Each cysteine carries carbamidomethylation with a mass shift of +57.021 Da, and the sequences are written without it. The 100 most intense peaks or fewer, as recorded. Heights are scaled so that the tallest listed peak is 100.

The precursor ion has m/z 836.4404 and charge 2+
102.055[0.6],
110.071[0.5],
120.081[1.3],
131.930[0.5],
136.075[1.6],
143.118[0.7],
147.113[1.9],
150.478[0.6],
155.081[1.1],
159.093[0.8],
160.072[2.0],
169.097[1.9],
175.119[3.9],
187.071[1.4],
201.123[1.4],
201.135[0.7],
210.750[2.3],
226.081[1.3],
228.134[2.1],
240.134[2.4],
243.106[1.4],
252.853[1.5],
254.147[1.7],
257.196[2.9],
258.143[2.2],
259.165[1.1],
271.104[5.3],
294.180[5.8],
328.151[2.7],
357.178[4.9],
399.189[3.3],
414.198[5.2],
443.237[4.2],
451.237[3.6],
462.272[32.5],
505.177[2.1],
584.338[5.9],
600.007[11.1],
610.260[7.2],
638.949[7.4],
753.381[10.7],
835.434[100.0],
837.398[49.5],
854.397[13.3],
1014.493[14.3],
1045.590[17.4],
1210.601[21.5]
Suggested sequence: no peptide assigned
Neutral mass: 1670.866 Da

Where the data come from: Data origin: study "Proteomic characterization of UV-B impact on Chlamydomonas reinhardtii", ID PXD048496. The material is from Chlamydomonas reinhardtii. Recorded for this sample: material: cells, membrane-enriched pellet; treatment: UV-B; time: 16 h; medium: High Salt Medium. For digestion, trypsin was used. Mass spectrometer: Q Exactive HF.